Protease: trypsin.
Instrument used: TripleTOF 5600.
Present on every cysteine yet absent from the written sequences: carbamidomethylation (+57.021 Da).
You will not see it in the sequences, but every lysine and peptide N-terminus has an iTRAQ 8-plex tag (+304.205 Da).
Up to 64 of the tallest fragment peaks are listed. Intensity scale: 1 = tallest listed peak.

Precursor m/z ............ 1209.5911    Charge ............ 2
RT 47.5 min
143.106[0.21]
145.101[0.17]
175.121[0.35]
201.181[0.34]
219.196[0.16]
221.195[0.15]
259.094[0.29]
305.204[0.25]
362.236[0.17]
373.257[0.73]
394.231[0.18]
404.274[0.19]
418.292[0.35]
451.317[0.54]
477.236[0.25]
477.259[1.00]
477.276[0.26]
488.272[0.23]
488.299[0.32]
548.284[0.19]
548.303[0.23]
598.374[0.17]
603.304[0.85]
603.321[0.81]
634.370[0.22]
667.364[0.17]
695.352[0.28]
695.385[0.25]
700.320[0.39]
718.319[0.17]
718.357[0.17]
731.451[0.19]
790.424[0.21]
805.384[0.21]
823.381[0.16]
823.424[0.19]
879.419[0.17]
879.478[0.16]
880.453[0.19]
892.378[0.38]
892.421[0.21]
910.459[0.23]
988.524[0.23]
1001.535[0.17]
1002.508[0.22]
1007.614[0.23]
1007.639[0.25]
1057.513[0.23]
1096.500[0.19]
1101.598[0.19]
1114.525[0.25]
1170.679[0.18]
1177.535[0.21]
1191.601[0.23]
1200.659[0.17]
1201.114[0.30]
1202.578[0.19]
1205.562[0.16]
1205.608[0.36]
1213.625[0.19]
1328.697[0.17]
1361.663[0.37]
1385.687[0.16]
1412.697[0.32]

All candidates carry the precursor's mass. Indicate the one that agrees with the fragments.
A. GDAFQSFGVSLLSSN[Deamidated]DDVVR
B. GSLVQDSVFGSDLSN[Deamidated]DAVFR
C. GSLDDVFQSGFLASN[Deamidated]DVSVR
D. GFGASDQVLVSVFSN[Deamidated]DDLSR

Answer: A (GDAFQSFGVSLLSSN[Deamidated]DDVVR). Matched b and y fragment ions: 13 for A, 3 for B, 2 for C and 2 for D.

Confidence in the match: 98%
Peak labels: y1+ +R 175.12, y3+ +VV 373.26, y5+ +DD 603.30, y7+ +SN[Deamidated] 805.38, y11+ 1205.61, b1+ +G 362.24, b2+ +D 477.26, b3+ +A 548.30, b5+ +FQ 823.42, b6+ +S 910.46, b7+ +F 1057.51, b8+ +G 1114.53, b9+ +V 1213.63, y6-H2O+ 700.32, parent-NH3++ 1201.11